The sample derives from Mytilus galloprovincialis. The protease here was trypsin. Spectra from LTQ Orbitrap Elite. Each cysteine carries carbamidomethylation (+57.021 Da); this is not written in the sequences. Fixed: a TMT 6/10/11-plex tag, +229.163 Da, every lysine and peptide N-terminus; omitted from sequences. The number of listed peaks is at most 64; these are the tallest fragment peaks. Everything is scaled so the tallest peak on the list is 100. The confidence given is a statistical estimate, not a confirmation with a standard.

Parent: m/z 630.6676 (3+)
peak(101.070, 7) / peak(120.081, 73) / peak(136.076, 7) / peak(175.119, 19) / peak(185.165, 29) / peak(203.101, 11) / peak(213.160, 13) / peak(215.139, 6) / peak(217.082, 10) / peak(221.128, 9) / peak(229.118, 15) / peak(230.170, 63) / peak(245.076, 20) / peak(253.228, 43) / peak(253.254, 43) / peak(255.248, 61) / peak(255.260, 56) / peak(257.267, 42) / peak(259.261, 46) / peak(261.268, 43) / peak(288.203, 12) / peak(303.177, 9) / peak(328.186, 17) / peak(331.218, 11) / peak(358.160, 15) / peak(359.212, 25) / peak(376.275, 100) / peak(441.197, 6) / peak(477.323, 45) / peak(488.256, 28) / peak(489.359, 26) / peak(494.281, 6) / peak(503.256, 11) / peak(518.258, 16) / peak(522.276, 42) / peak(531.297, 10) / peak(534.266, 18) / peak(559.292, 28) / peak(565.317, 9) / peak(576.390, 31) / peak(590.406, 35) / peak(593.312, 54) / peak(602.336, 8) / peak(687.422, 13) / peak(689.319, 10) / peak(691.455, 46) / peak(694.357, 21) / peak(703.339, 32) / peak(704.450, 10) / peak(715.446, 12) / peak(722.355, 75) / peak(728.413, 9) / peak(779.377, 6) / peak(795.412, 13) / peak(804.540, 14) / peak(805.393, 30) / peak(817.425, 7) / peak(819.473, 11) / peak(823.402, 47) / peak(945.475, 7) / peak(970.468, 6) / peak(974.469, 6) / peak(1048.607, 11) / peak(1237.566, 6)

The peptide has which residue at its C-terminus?
Lysine, i.e. K.

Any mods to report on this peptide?
None to report.

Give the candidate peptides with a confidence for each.
EYAETFTDQSIK (99%)

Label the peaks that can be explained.
376.28: y(1), 722.36: b(4), 120.08: imm. F, 230.17: intact tag, 593.31: b(3), 823.40: b(5), 522.28: b(2), 576.39: y(3), 805.39: b(5)-18, 489.36: y(2), 359.21: b(1), 694.36: a(4), 795.41: a(5), 687.42: y(4)-17, 819.47: y(5), 331.22: a(1), 704.45: y(4), 565.32: a(3), 101.07: imm. Q, 136.08: imm. Y, 970.47: b(6), 494.28: a(2)